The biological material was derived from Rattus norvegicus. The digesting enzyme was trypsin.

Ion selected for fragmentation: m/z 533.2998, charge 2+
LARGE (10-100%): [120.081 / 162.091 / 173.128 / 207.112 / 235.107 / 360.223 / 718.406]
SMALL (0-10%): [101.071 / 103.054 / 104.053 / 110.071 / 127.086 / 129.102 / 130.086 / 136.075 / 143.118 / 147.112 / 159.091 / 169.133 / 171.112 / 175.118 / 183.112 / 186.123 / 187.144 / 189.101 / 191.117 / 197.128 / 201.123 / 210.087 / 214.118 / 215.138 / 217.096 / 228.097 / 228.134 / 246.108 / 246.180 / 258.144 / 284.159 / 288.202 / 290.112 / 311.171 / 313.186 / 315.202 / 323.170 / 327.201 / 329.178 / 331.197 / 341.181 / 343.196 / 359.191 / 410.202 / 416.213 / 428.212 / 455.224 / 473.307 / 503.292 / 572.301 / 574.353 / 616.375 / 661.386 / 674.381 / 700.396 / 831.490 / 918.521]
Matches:
* FSLGSTINVK | secure
Modifications: none
Monoisotopic mass: 1064.5866 Da
Matched intensity: 79%
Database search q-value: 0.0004
Residues whose order the peaks leave open: none
Explained peaks: 147.112 [y1 +K], 246.180 [y2 +V], 360.223 [y3 +N], 473.307 [y4 +I], 574.353 [y5 +T], 661.386 [y6 +S], 331.197 [y6++], 718.406 [y7 +G], 831.490 [y8 +L], 918.521 [y9 +S], 235.107 [b2 +FS], 129.102 [y1-H2O], 130.086 [y1-NH3], 343.196 [y3-NH3], 700.396 [y7-H2O], 217.096 [b2-H2O], 207.112 [a2], 143.118 [int. LG-CO], 171.112 [int. LG], 173.128 [int. SL-CO], 183.112 [int. SL-H2O], 186.123 [int. NV-CO], 187.144 [int. TI-CO], 197.128 [int. TI-H2O], 201.123 [int. SL], 214.118 [int. NV], 215.138 [int. TI], 228.097 [int. GST-H2O], 228.134 [int. IN], 246.108 [int. GST], 258.144 [int. SLG], 311.171 [int. TIN-H2O], 327.201 [int. INV], 329.178 [int. TIN], 359.191 [int. LGST], 416.213 [int. STIN], 120.081 [imm F]